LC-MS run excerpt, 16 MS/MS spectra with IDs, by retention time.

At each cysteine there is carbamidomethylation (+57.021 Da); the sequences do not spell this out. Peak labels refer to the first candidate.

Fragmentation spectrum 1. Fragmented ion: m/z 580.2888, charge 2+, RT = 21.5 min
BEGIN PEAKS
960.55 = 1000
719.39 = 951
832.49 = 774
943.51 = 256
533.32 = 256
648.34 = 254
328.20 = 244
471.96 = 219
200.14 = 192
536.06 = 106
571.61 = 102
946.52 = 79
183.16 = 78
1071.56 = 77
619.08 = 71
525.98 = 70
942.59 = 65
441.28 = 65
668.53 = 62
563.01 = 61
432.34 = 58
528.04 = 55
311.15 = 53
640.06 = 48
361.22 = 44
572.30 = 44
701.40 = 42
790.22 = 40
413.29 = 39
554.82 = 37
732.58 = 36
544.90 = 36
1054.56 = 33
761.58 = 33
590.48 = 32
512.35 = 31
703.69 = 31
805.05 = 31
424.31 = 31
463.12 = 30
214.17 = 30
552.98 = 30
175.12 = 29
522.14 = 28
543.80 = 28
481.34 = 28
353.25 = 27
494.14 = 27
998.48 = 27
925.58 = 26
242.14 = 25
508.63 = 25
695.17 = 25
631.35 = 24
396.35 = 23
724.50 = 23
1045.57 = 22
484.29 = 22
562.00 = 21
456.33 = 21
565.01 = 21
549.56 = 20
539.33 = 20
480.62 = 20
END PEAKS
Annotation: y1 +R (175.12), y3 +GE (361.22), y4 +A (432.34), y5 +T (533.32), y6 +D (648.34), y7 +A (719.39), y8 +I (832.49), y9 +Q (960.55), b2 +AQ (200.14), b3 +Q (328.20), b4 +I (441.28), b5 +A (512.35), y6-NH3 (631.35), y7-H2O (701.40), y9-H2O (942.59), y9-NH3 (943.51), y9-H2O(2+) (471.96), y10-NH3 (1071.56), y10-H2O(2+) (536.06), b2-NH3 (183.16), b3-NH3 (311.15), b4-NH3 (424.31), a4 (413.29), a5 (484.29), parent-H2O(2+) (571.61)
Peptide: AQQIADTAGER (99%)
PTMs: none; Backbone bonds with an ion: 8 of 10; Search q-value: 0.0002

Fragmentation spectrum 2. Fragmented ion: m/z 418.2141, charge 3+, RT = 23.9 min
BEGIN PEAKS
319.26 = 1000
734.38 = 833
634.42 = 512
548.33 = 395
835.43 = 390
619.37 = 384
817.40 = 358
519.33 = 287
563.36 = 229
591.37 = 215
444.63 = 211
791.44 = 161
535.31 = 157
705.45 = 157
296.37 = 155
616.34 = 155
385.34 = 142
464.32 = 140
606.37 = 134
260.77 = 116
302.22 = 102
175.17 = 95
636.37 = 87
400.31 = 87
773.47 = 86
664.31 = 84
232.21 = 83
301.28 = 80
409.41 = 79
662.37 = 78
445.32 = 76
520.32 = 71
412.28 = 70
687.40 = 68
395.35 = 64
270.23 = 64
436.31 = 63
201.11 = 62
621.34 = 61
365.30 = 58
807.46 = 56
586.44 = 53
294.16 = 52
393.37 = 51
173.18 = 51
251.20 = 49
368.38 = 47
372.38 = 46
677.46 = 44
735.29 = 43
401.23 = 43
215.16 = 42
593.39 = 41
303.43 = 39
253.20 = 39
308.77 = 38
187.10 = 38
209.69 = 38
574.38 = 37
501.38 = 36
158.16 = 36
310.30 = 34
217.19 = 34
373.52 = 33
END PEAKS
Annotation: y1 +R (175.17), y2 +G (232.21), y3 +S (319.26), y4(2+) +V (209.69), y5 +T (519.33), y6 +D (634.42), y7 +A (705.45), b2 +LR (270.23), b3 +D (385.34), b4 +Y (548.33), b5 +A (619.37), b5(2+) (310.30), b6 +D (734.38), b7 +T (835.43), y1-NH3 (158.16), y2-NH3 (215.16), y3-NH3 (302.22), y4-H2O (400.31), y6-H2O (616.34), y7-H2O (687.40), b2-NH3 (253.20), b7-H2O (817.40), b6 M+1 (735.29)
Peptide: LRDYADTVSGR (99%)
PTMs: none; Backbone bonds with an ion: 9 of 10; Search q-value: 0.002

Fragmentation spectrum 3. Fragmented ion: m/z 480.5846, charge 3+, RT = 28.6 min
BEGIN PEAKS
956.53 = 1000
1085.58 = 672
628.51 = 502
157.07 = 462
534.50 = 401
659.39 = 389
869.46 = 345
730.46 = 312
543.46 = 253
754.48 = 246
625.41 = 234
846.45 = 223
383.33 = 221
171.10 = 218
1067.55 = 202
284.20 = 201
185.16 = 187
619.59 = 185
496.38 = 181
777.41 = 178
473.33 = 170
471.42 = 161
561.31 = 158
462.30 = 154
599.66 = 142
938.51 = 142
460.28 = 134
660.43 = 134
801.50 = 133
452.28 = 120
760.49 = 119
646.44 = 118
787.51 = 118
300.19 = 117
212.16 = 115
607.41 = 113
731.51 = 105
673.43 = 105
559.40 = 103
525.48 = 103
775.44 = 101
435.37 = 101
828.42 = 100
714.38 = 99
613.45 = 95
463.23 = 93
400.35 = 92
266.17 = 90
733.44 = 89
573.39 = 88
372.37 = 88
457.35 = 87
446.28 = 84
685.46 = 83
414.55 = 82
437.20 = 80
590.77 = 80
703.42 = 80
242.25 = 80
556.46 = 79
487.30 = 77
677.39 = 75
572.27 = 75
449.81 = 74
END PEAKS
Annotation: y2 +HK (284.20), y3 +V (383.33), y4 +I (496.38), y5 +E (625.41), y6 +E (754.48), y7 +D (869.46), y7(2+) (435.37), y8 +S (956.53), y9 +E (1085.58), y9(2+) (543.46), y11(2+) +GL (628.51), b2 +AL (185.16), b3 +G (242.25), y2-H2O (266.17), y5-H2O (607.41), y9-H2O (1067.55), y9-H2O(2+) (534.50), a2 (157.07)
Peptide: ALGLESDEEIVHK (99%)
PTMs: none; Backbone bonds with an ion: 10 of 12; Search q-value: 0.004

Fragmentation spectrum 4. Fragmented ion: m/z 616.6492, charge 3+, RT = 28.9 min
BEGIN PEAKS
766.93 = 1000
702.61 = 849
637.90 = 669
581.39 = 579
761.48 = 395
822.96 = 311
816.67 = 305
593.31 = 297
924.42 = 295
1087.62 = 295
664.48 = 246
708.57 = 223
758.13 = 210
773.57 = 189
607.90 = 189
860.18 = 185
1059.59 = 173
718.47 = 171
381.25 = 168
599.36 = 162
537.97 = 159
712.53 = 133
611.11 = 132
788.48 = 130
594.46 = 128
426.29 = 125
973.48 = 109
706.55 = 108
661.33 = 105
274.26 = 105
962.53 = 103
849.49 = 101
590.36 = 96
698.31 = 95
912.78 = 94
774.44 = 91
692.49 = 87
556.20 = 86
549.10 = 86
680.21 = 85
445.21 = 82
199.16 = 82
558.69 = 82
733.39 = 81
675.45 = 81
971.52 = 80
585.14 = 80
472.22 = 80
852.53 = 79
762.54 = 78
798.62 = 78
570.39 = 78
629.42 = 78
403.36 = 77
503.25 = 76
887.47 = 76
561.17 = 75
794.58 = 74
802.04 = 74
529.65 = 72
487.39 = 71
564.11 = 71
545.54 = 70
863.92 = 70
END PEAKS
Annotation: y8 (973.48), y8(2+) (487.39), y9(2+) +T (537.97), y10(2+) +S (581.39), y11(2+) +L (637.90), y12(2+) +E (702.61), y13(2+) +E (766.93), y14(2+) +V (816.67), y15(2+) +S (860.18), b4 (445.21), b14(2+) (802.04), y5-NH3 (570.39), y6-H2O (698.31), b2-H2O (199.16), b5-H2O (556.20)
Peptide: ESVEELSTTREEIVAR (99%)
PTMs: none; Backbone bonds with an ion: 9 of 15; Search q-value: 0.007

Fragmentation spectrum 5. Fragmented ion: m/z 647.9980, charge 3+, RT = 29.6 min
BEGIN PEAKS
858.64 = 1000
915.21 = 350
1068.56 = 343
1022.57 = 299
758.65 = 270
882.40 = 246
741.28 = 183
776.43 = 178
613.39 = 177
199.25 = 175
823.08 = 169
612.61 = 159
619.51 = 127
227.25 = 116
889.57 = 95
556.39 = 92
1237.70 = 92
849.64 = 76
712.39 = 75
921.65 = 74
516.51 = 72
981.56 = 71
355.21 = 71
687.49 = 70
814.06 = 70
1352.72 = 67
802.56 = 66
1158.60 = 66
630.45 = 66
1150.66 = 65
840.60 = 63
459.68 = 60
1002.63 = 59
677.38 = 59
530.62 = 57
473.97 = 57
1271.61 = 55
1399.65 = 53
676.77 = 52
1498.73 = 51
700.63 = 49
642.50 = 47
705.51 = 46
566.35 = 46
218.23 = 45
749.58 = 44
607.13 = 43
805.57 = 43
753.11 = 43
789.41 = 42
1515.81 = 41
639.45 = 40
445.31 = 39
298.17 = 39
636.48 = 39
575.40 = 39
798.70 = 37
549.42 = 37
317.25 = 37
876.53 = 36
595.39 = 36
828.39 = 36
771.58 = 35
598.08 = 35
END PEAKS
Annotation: y2 +AK (218.23), y3 +V (317.25), y4 +Q (445.31), y7 +DEI (802.56), y9 +YG (1022.57), y10 +K (1150.66), y11 +S (1237.70), y12 +D (1352.72), y13 +Y (1515.81), y13(2+) (758.65), y14(2+) +E (823.08), y15(2+) +A (858.64), y16(2+) +L (915.21), b2 +IL (227.25), b3 +A (298.17), b6 +EYD (705.51), b13-NH3(2+) (741.28), b16-H2O(2+) (889.57), a2 (199.25), y11(2+) or b11-H2O(2+) (619.51)
Peptide: ILAEYDSKYGDEIQVAK (99%)
PTMs: none; Backbone bonds with an ion: 12 of 16; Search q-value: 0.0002

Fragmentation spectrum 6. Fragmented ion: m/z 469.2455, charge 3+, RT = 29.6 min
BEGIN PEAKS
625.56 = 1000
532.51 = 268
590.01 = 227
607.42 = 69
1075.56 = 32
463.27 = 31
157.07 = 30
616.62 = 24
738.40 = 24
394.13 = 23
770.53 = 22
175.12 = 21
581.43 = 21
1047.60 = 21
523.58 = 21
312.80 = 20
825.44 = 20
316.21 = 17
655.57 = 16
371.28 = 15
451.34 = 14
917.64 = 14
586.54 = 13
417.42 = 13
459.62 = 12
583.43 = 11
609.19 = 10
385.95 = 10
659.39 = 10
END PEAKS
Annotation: y1 +R (175.12), y5(2+) (312.80), y6(2+) +Y (394.13), y8(2+) +EF (532.51), y9(2+) +D (590.01), y10(2+) +A (625.56), y6-NH3 (770.53), parent-H2O(3+) (463.27)
Peptide: GVADEFYPRPVR (99%)
PTMs: none; Backbone bonds with an ion: 6 of 11; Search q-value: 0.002

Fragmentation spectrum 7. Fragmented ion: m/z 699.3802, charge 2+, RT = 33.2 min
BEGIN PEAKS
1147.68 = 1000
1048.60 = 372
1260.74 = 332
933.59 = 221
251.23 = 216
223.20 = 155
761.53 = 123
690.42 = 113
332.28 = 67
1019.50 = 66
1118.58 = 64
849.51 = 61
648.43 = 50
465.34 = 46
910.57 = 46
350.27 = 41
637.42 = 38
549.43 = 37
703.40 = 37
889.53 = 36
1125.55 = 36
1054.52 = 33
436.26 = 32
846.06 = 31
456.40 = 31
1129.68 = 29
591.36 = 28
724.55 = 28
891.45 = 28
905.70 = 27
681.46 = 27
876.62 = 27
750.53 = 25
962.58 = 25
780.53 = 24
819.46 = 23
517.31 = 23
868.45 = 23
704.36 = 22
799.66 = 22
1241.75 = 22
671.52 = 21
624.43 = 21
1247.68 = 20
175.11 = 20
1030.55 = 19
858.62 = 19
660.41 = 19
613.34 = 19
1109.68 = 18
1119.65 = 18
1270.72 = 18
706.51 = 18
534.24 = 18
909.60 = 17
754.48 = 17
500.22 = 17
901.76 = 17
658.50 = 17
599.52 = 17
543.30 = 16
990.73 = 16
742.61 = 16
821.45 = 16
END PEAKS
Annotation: y3 +FNR (436.26), y4 +I (549.43), y5 +V (648.43), y6 +I (761.53), y7 +D (876.62), y8 +G (933.59), y9 +D (1048.60), y10 +V (1147.68), y11 +L (1260.74), b2 +HL (251.23), b3 +V (350.27), b4 +D (465.34), b6 +GD (637.42), b7 +I (750.53), b8 +V (849.51), b9 +I (962.58), b10 +F (1109.68), y10-H2O (1129.68), b3-H2O (332.28), a2 (223.20), parent-H2O(2+) (690.42)
Peptide: HLVDGDIVIFNR (99%)
PTMs: none; Backbone bonds with an ion: 10 of 11; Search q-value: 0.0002

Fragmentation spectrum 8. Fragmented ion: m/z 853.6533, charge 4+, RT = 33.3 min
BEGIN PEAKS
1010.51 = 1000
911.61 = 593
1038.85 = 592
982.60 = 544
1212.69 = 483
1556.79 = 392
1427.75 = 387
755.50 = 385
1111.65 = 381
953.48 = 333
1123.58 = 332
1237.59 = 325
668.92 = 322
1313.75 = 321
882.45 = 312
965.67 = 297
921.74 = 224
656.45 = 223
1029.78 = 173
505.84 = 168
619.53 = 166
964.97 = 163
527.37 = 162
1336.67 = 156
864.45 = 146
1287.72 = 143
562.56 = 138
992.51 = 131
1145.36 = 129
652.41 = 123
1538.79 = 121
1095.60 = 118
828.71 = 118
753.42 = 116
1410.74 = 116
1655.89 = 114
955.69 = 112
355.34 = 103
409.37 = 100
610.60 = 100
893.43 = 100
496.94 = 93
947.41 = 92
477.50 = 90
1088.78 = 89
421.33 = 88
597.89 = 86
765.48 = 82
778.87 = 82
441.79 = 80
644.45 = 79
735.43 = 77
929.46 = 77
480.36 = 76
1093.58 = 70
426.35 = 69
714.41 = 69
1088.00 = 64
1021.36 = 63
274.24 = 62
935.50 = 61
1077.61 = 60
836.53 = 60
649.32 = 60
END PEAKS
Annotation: y3 +HAK (355.34), y4 +A (426.35), y5 +T (527.37), y6 +E (656.45), y7 +V (755.50), y9 +GV (911.61), y10 +A (982.60), y11 +E (1111.65), y12 +T (1212.69), y13 +T (1313.75), y14 +N (1427.75), y14(2+) (714.41), y15 +E (1556.79), y15(2+) (778.87), y16 +V (1655.89), y16(2+) (828.71), y18(2+) +GE (921.74), y19(2+) +S (964.97), y20(2+) +F (1038.85), y21(2+) +V (1088.00), y22(2+) +N (1145.36), b5 (480.36), b7 +GD (652.41), b8 +T (753.42), b9 +E (882.45), b9(2+) (441.79), b10 +A (953.48), b10(2+) (477.50), b11 +G (1010.51), b11(2+) (505.84), b12 +L (1123.58), b12(2+) (562.56), b13 +N (1237.59), b13(2+) (619.53), b14 +V (1336.67), b14(2+) (668.92), y8-H2O (836.53), y11-H2O (1093.58), y14-NH3 (1410.74), y15-H2O (1538.79), y20-H2O(2+) (1029.78), b8-H2O (735.43), b9-H2O (864.45), b10-H2O (935.50), b11-H2O (992.51), a12 (1095.60), b4 or y4-NH3 (409.37), y17(2+) or y9-H2O (893.43)
Peptide: AAHEAGDTEAGLNVFSGEVENTTEAGVVETAHAK (99%)
PTMs: none; Backbone bonds with an ion: 24 of 33; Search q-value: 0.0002

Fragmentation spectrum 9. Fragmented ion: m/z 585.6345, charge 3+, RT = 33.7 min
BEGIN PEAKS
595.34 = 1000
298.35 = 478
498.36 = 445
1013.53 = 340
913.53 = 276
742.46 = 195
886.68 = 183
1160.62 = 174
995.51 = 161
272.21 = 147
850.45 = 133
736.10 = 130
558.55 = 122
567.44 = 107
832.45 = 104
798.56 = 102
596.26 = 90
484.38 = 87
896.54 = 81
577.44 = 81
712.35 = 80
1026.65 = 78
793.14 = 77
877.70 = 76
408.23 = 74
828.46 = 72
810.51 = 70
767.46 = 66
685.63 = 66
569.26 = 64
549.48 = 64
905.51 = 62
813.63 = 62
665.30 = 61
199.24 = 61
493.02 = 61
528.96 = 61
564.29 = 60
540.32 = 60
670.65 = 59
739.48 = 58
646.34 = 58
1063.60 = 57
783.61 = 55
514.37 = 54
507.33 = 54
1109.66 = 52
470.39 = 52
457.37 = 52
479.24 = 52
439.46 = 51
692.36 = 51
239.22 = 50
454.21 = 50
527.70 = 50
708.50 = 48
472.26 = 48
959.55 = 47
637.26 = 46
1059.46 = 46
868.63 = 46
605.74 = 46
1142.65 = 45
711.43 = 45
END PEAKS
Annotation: y2 +PR (272.21), y4 +PE (498.36), y5 +P (595.34), y5(2+) (298.35), y6 +F (742.46), y7 +Y (905.51), y9 +GT (1063.60), b6 (692.36), b8 +GT (850.45), b9 +Y (1013.53), b9(2+) (507.33), b10 +F (1160.62), y5-H2O (577.44), b8-H2O (832.45), b9-H2O (995.51), b10-H2O (1142.65), y5 M+1 (596.26)
Peptide: GKPFYVGTYFPPEPR (90%)
PTMs: none; Backbone bonds with an ion: 6 of 14; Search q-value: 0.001

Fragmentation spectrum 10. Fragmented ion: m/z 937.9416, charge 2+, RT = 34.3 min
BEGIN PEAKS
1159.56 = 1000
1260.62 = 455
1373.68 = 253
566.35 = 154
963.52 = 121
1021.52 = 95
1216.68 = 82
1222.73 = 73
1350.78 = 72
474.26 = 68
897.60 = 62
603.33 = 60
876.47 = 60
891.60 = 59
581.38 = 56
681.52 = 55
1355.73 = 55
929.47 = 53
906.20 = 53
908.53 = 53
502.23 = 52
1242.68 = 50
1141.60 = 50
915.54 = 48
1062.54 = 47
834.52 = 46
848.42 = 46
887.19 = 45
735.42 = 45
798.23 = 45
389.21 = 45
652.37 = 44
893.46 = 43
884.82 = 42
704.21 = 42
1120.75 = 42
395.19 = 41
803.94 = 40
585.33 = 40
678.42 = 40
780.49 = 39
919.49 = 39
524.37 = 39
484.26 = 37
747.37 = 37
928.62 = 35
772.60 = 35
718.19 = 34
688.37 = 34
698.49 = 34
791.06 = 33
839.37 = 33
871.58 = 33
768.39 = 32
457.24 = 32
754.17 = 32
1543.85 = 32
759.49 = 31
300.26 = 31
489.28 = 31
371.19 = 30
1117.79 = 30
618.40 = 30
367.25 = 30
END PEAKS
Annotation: y3 +WQR (489.28), y4 +E (618.40), y5 +E (747.37), y6 +E (876.47), y7 +S (963.52), y8 +V (1062.54), y9 +P (1159.56), y10 +T (1260.62), y11 +L (1373.68), y13 +GL (1543.85), y13(2+) (772.60), b4 (389.21), b5 +L (502.23), y9-H2O (1141.60), y10-H2O (1242.68), y11-H2O (1355.73), b4-H2O (371.19), b5-H2O (484.26), b7-H2O (698.49), a5 (474.26), a7 (688.37)
Peptide: SDEGLLTPVSEEEWQR (99%)
PTMs: none; Backbone bonds with an ion: 11 of 15; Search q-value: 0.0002

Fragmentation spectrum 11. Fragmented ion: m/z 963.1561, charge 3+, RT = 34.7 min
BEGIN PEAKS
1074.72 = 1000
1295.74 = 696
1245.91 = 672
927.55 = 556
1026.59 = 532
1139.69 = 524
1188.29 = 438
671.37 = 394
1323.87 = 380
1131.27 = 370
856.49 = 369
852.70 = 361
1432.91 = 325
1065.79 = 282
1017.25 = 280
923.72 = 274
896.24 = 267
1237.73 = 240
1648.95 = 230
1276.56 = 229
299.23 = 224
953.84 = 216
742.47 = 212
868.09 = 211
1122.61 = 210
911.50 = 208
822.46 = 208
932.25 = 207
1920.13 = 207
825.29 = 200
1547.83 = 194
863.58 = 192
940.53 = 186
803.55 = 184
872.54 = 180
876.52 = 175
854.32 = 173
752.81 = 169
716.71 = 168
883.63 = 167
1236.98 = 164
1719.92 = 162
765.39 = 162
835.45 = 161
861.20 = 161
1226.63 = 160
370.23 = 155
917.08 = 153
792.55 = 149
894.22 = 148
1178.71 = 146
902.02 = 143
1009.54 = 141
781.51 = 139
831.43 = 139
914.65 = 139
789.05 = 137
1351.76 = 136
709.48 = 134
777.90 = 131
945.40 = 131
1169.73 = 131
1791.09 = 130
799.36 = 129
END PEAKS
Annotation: y6 (671.37), y7 +A (742.47), y8 +N (856.49), y9 +A (927.55), y10 +V (1026.59), y11 +I (1139.69), y13 +GV (1295.74), y14 +H (1432.91), y15 +D (1547.83), y16 +T (1648.95), y17 +A (1719.92), y18 +A (1791.09), y18(2+) (896.24), y19 +E (1920.13), y20(2+) +I (1017.25), y21(2+) +D (1074.72), y22(2+) +I (1131.27), y23(2+) +N (1188.29), y23(3+) (792.55), y24(2+) +D (1245.91), y26(2+) +GV (1323.87), b4 (299.23), y10-NH3 (1009.54), y21-H2O(2+) (1065.79), a10 (940.53), y3-H2O or a5 (370.23), y21(3+) or y14(2+) (716.71)
Peptide: AGIGVDNIDIEAATDHGVIVANAPEGNVR (99%)
PTMs: none; Backbone bonds with an ion: 20 of 28; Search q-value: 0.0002

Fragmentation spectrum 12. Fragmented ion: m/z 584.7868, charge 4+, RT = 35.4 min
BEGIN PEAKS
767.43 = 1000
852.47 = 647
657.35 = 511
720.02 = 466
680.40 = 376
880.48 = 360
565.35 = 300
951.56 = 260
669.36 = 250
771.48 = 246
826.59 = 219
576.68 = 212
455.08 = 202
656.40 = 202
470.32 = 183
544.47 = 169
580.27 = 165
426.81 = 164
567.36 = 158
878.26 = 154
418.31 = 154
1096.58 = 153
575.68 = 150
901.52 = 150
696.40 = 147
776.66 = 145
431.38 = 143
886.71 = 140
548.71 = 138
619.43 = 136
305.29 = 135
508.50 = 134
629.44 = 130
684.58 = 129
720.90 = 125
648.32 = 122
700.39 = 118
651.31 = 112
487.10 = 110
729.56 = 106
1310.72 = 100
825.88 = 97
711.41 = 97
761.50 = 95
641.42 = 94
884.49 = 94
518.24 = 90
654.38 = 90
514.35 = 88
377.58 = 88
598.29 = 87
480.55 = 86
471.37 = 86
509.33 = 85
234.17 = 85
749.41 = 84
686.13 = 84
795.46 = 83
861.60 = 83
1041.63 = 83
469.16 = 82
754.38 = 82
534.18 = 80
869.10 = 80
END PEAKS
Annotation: y2 +SK (234.17), y3 +A (305.29), y4 +I (418.31), y5 +F (565.35), y6 +D (680.40), y7 +S (767.43), y8 +L (880.48), y9 +A (951.56), y12 +PMM (1310.72), y13(2+) +K (720.02), y15(2+) +PD (825.88), y16(2+) +A (861.60), b16(2+) (886.71), y7-H2O (749.41), y16-H2O(2+) (852.47), b4-H2O (469.16), b6-NH3 (669.36), b12-H2O(2+) (684.58), b5-NH3 or y11-H2O(2+) (598.29), parent-H2O(4+) (580.27)
Peptide: QQDDKAPDKPMMALSDFIASK (99%)
PTMs: none; Backbone bonds with an ion: 12 of 20; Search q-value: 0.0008

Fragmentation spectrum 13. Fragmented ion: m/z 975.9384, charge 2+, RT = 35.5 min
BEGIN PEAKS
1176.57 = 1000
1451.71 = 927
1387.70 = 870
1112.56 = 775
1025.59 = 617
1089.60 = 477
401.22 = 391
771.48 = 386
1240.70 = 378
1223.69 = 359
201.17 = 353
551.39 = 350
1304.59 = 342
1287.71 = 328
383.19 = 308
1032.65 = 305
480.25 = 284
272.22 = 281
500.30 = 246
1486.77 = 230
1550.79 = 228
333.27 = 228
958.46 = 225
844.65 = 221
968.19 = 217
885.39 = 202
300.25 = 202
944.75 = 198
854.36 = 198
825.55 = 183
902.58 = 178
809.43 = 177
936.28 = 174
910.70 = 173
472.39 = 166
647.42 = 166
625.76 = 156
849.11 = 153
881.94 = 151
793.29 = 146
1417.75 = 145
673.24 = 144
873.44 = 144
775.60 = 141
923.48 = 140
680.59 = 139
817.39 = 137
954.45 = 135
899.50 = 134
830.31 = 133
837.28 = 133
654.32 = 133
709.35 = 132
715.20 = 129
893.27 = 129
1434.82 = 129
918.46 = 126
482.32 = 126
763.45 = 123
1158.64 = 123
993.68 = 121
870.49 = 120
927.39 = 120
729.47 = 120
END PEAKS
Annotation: y2 +WK (333.27), y3 +F (480.25), y4 +A (551.39), y6 +GY (771.48), y7 +M[Oxidation] (918.46), y9 +GG (1032.65), y10 +G (1089.60), y11 +S (1176.57), y12 +Q (1304.59), y13 +F (1451.71), y14 +V (1550.79), b2 +EA (201.17), b3 +A (272.22), b4 +E (401.22), b5 +V (500.30), b6 +F (647.42), b4-H2O (383.19), b5-H2O (482.32), a5 (472.39), b10-H2O or y8-NH3 (958.46)
Peptide: EAAEVFQSGGGM[Oxidation]GYAFWK (99%)
PTMs: oxidation on M12; Backbone bonds with an ion: 13 of 17; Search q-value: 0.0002

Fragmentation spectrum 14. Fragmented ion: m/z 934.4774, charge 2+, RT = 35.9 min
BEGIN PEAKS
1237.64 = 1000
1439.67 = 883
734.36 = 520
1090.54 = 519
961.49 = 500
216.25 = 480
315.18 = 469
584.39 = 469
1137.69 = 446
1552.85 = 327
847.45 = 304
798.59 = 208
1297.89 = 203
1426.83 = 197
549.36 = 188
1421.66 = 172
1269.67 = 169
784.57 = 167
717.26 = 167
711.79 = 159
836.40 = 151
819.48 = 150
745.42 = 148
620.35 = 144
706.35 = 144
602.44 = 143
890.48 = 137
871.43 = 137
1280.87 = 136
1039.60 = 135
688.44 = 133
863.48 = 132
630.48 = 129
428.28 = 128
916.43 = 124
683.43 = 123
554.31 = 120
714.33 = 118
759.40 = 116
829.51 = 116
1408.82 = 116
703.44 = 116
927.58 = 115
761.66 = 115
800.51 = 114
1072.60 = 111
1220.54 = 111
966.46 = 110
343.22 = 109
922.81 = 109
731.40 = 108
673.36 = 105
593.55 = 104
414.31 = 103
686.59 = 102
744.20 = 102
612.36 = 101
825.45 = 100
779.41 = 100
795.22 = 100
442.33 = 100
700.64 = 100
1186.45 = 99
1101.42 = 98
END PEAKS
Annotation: y5 (584.39), y6 +V (683.43), y7 +D (798.59), y8 +E (927.58), y10 +PL (1137.69), y11 +C (1297.89), y12 +E (1426.83), b4 (343.22), b5 +V (442.33), b7 +EC (731.40), y12-H2O (1408.82), a4 (315.18), a5 (414.31), a7 (703.44)
Peptide: GDLGVECPLEDVPVIQK (90%)
PTMs: only the fixed ones; Backbone bonds with an ion: 8 of 16; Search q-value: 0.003

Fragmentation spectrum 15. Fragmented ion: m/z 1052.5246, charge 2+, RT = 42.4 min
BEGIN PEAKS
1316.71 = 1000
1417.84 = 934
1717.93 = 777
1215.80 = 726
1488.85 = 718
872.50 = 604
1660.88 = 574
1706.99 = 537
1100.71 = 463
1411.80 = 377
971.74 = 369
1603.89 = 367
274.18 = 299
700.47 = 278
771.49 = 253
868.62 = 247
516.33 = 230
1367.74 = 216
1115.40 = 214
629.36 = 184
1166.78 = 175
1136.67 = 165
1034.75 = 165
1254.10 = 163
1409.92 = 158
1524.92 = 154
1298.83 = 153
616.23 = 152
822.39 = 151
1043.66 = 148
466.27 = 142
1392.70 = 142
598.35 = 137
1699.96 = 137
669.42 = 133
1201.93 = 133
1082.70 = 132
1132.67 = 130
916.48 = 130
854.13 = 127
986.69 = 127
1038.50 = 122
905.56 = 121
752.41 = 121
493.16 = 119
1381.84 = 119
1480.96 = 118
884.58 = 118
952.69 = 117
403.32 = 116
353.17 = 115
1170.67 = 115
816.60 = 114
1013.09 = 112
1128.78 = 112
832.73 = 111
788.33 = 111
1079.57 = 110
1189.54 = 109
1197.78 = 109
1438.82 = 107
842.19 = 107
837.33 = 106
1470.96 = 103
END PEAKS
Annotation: y3 +DRL (403.32), y4 +L (516.33), y5 +I (629.36), y6 +A (700.47), y7 +A (771.49), y8 +T (872.50), y9 +V (971.74), y10 +E (1100.71), y11 +D (1215.80), y12 +T (1316.71), y13 +T (1417.84), y14 +A (1488.85), y15 +D (1603.89), y16 +G (1660.88), y17 +G (1717.93), b3 +TGD (274.18), b7 (616.23), b9 +AT (788.33), y10-H2O (1082.70), b7-H2O (598.35), b8-H2O (669.42), parent-H2O(2+) (1043.66)
Peptide: TGDLGGDATTDEVTAAILDRL (99%)
PTMs: none; Backbone bonds with an ion: 16 of 20; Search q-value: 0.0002

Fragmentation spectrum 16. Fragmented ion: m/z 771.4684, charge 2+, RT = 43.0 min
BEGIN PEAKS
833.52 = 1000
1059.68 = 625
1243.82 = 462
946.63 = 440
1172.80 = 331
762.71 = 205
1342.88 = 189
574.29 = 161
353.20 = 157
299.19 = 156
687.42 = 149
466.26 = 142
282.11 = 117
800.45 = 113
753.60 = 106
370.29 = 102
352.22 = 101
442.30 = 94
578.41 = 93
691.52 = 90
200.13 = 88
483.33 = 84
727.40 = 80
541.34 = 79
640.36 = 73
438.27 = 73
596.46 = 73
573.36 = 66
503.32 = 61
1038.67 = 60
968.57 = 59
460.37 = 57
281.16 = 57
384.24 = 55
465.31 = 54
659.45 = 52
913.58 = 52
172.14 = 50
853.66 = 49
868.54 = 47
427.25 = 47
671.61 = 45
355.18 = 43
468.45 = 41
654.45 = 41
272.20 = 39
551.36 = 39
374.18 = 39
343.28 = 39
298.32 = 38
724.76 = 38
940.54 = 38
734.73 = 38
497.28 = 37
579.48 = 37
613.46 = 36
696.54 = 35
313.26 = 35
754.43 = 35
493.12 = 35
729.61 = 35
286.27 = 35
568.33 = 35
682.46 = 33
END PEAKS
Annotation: y4 (460.37), y5 +I (573.36), y7 +PY (833.52), y8 +I (946.63), y9 +L (1059.68), y10 +I (1172.80), y11 +A (1243.82), y12 +V (1342.88), b2 +QA (200.13), b3 +V (299.19), b4 +A (370.29), b5 +I (483.33), b6 +L (596.46), y3-H2O (313.26), y4-H2O (442.30), b3-H2O (281.16), b3-NH3 (282.11), b4-H2O (352.22), b4-NH3 (353.20), b5-H2O (465.31), b5-NH3 (466.26), b6-H2O (578.41), b7-H2O (691.52), a2 (172.14), a6 (568.33), parent-H2O(2+) (762.71)
Peptide: QAVAILIPYIEALK (99%)
PTMs: none; Backbone bonds with an ion: 8 of 13; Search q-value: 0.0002

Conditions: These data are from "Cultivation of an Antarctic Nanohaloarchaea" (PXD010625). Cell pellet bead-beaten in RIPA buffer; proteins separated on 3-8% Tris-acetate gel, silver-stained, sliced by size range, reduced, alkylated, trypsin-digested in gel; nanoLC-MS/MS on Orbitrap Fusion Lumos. Recorded for this sample: run type: fraction series; organism: Candidatus Nanohaloarchaeum antarcticus with Halorubrum lacusprofundi (enrichment co-culture); material: cells (whole cell protein extract); extract: SDS-PAGE gel slice, in-gel trypsin digest; fraction: gel slice 95-175 kDa. Protease used: trypsin. The mass spectrometer used for acquisition was Orbitrap Fusion Lumos. The fragment scans are low resolution (about ±0.5 m/z).